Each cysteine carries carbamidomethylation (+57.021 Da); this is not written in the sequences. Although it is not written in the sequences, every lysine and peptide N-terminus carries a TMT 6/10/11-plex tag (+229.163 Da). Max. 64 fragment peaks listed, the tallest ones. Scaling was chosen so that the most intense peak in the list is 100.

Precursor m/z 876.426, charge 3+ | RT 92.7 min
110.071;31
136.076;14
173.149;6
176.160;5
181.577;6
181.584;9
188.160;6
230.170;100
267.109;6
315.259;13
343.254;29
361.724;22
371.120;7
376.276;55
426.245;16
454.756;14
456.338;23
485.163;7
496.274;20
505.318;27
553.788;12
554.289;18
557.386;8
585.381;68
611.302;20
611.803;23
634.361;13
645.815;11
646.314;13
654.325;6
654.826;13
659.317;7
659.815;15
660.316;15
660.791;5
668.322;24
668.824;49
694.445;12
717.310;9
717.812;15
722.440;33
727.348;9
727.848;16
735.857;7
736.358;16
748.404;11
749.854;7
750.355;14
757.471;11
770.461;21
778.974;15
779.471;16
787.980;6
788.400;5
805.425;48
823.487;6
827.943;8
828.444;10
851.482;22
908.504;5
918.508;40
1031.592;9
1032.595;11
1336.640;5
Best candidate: IIEHEGT(+79.97)DDNYILGNEEK
Est. probability: 99%
Backbone bonds with an ion: 14 of 17
From protein: Uncharacterized protein (PF3D7_1026600, Q8IJD6)
Position in protein: 390-407
Residues whose order the peaks leave open: T7-N10
Fragment ions:
| m/z | ion |
|---|---|
| 110.071 | immonium H |
| 136.076 | immonium Y |
| 230.170 | tag ion |
| 267.109 | int EH |
| 315.259 | a1 |
| 343.254 | b1 |
| 361.724 | b4 2+ |
| 376.276 | y1 |
| 426.245 | b5 2+ |
| 454.756 | b6 2+ |
| 456.338 | b2 |
| 496.274 | b7-H3PO4 2+ |
| 505.318 | y2 |
| 553.788 | b8-H3PO4 2+ |
| 557.386 | a3 |
| 585.381 | b3 |
| 611.302 | b9-H3PO4 2+ |
| 611.803 | b9-H3PO4 2+ 13C |
| 634.361 | y3 |
| 668.322 | b10-H3PO4 2+ |
| 694.445 | a4 |
| 717.310 | b10 2+ |
| 717.812 | b10 2+ 13C |
| 722.440 | b4 |
| 748.404 | y4 |
| 749.854 | b11-H3PO4 2+ |
| 788.400 | y5-NH3 |
| 805.425 | y5 |
| 823.487 | a5 |
| 851.482 | b5 |
| 908.504 | b6 |
| 918.508 | y6 |
| 1031.592 | y7 |
| 1032.595 | y7 13C |

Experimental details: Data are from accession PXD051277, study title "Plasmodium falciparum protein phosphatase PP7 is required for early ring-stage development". The sample was prepared from Plasmodium falciparum 3D7. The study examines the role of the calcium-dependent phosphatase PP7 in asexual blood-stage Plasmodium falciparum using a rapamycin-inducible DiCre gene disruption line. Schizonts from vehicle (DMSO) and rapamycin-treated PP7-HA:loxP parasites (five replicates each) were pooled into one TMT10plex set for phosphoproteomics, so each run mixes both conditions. Sample details: strain: 3D7 DiCre PP7-HA:loxP; material: schizonts (saponin-lysed parasite pellet); medium: RPMI 1640 with Albumax II in human erythrocytes; extract: SMOAC phosphopeptide enrichment, basic reversed-phase fractionation; tmt channels: vehicle (DMSO) vs rapamycin-induced PP7 disruption, 5 each; fraction: fraction 4. Enzymatic digestion was performed using trypsin. Acquired on Orbitrap Eclipse with HCD.